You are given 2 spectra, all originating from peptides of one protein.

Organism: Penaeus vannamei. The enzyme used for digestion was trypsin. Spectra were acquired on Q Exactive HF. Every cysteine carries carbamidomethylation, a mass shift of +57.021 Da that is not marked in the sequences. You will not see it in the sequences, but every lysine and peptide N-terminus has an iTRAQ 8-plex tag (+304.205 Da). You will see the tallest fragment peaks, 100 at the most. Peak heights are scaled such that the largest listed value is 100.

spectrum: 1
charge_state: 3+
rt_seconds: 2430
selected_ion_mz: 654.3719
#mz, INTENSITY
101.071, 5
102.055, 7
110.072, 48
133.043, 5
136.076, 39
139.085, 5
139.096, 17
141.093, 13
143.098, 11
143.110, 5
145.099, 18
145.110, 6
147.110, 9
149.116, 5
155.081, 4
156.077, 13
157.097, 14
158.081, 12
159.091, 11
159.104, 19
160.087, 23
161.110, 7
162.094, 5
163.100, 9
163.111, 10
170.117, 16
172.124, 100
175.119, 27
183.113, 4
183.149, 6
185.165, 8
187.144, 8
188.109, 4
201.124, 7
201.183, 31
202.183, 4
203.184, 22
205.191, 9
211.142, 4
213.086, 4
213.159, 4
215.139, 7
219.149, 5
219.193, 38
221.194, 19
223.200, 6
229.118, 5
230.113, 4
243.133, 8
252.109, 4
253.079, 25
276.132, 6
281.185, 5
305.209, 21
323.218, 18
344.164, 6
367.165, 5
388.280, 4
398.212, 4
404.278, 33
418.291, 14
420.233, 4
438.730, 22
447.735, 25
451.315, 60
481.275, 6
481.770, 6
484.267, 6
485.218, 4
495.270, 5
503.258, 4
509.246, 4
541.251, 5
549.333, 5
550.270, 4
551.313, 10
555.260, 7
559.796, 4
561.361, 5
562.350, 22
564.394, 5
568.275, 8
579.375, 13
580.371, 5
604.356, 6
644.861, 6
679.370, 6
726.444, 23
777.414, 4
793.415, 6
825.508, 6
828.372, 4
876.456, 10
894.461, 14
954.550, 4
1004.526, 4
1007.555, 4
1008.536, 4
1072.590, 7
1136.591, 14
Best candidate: VM(ox)QNTLEVFQK
Confidence in the match: firm, 99%
Could also be: -
Peak identities: 101.071 (Q immonium) | 102.055 (E immonium) | 305.209 (cleaved tag) | 404.278 (b1) | 451.315 (y1) | 551.313 (b2) | 561.361 (y2-H2O) | 562.350 (y2-NH3) | 579.375 (y2) | 679.370 (b3) | 726.444 (y3) | 793.415 (b4) | 825.508 (y4) | 876.456 (b5-H2O) | 894.461 (b5) | 954.550 (y5) | 1007.555 (b6) | 1072.590 (b7-CH4SO) | 1136.591 (b7)

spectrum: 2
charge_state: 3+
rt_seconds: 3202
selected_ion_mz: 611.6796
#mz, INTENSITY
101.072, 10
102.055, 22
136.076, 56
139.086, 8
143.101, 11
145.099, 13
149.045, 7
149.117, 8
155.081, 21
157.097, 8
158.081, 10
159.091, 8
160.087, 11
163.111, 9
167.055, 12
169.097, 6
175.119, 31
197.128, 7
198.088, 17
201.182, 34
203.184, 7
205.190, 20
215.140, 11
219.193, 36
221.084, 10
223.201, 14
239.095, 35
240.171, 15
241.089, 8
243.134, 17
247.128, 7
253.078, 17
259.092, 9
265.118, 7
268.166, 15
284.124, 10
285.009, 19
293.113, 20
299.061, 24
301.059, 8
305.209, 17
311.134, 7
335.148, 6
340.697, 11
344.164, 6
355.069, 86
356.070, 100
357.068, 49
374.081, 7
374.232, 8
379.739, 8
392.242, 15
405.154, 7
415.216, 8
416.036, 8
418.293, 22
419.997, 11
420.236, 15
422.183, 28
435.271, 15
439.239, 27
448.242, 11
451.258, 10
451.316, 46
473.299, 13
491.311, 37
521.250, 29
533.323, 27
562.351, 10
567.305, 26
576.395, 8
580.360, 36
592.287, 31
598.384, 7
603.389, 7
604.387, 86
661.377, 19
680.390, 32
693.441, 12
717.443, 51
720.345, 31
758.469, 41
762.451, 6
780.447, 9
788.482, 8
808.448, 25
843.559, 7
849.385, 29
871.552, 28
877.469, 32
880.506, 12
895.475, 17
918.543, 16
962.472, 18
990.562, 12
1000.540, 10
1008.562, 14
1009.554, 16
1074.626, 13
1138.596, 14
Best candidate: SVLPGILEQAVSCR
Confidence in the match: firm, 99%
Could also be: -
Peak identities: 101.072 (Q immonium) | 102.055 (E immonium) | 175.119 (y1) | 268.166 (int(LPG)) | 335.148 (y2) | 392.242 (b1) | 405.154 (y3-NH3) | 422.183 (y3) | 448.242 (y12(3+)) | 473.299 (b2-H2O) | 491.311 (b2) | 521.250 (y4) | 576.395 (a3) | 592.287 (y5) | 604.387 (b3) | 720.345 (y6) | 758.469 (b5) | 843.559 (a6) | 849.385 (y7) | 871.552 (b6) | 962.472 (y8)

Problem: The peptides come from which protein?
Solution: Vacuolar protein sorting-associated protein 35 (C7M84_002140, A0A423TRP3).

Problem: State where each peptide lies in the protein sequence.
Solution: SVLPGILEQAVSCR (238-251), VMQNTLEVFQK (369-379).

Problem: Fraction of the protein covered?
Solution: Coverage 3% (25/793 residues).